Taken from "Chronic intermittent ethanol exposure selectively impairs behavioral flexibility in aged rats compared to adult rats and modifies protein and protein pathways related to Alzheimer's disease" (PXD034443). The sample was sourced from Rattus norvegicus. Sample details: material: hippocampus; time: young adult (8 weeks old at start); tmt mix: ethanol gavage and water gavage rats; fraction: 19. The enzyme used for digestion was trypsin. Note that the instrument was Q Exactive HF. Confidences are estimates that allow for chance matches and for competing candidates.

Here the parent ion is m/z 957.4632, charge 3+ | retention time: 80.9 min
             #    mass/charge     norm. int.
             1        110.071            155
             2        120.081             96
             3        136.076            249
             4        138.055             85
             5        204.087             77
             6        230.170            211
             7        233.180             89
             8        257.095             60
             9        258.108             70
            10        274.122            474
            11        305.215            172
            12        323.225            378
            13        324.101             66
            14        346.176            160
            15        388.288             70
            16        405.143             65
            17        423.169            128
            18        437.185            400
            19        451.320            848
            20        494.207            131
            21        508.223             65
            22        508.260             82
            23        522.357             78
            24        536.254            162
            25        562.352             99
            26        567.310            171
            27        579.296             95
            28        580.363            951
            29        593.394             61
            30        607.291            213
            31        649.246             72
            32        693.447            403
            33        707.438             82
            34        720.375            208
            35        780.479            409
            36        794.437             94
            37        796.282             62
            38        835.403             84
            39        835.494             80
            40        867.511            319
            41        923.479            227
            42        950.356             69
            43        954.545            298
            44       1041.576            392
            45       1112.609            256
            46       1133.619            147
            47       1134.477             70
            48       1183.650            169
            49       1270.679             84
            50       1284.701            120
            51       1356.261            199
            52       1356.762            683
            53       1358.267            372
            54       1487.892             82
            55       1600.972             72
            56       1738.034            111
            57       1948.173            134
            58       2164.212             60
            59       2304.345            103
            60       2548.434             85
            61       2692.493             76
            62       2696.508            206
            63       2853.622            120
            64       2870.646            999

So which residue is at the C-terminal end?
Lysine, K.

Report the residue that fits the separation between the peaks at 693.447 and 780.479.
With a residue mass of 87.032, serine (S) matches the gap of 87.032.

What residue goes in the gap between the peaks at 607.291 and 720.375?
Delta = 113.084; match: leucine or isoleucine (L/I) (residue mass 113.084).

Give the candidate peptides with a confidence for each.
LC(cam)YVALDFEQEM(ox)ATAASSSSLEK(tmtpro)
Reliability: very high, 99%

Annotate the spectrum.
580.363 y2
451.320 y1
274.122 b2
780.479 y4
693.447 y3
437.185 b3
1041.576 y7
867.511 y5
954.545 y6
1112.609 y8
136.076 Imm-Y
607.291 b5
720.375 b6
305.215 tag ion
1183.650 y9
536.254 b4
494.207 internal C(cam)YVA
423.169 internal C(cam)YV
1284.701 y10
562.352 y2-H2O
120.081 Imm-F
579.296 a5
835.403 b7
508.260 a4
258.108 internal EQ
324.101 internal C(cam)Y
405.143 internal QEM(ox)

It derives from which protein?
Actin, cytoplasmic 2 (Actg1, P63259), residues 216 to 238; the same sequence is also encoded elsewhere (other genes: 4).